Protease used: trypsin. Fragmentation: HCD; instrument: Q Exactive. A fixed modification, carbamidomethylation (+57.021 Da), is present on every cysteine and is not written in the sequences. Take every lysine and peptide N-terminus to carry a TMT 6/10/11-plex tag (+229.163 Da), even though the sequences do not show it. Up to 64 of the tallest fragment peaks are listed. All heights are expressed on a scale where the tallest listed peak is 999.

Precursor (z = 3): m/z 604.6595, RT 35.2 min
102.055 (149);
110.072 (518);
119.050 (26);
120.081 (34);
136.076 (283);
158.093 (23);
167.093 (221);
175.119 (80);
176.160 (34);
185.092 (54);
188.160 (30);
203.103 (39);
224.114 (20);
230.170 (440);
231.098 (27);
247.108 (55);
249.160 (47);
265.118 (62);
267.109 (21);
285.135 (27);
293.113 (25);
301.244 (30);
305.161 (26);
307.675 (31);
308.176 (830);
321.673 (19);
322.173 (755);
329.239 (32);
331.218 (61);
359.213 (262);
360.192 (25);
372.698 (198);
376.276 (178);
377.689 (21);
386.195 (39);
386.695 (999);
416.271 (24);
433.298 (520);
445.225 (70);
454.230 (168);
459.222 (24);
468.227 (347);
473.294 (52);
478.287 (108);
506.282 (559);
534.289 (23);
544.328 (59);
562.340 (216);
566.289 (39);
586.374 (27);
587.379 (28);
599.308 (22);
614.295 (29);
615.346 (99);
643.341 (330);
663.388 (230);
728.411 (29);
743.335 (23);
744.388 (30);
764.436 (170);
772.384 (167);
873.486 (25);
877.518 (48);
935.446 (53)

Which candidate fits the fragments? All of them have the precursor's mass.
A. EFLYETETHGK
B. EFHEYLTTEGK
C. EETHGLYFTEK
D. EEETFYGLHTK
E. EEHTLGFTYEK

Choice B (EFHEYLTTEGK).

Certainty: 99%
Interpreted peaks: immonium E 102.055; immonium H 110.072; immonium F 120.081; immonium Y 136.076; int TT-H2O 185.092; int TT 203.103; cleaved tag 230.170; int TE 231.098; int EY-CO 265.118; int HE 267.109; int FH 285.135; int EY 293.113; b3++ 322.173; a1 331.218; b1 359.213; y1 376.276; b4-H2O++ 377.689; b4++ 386.695; y2-NH3 416.271; y2 433.298; b5-H2O++ 459.222; b5++ 468.227; a2 478.287; b2 506.282; y3-H2O 544.328; y3 562.340; b7-H2O++ 566.289; a3 615.346; b3 643.341; y4 663.388; a4 744.388; y5 764.436; b4 772.384; y6 877.518; b5 935.446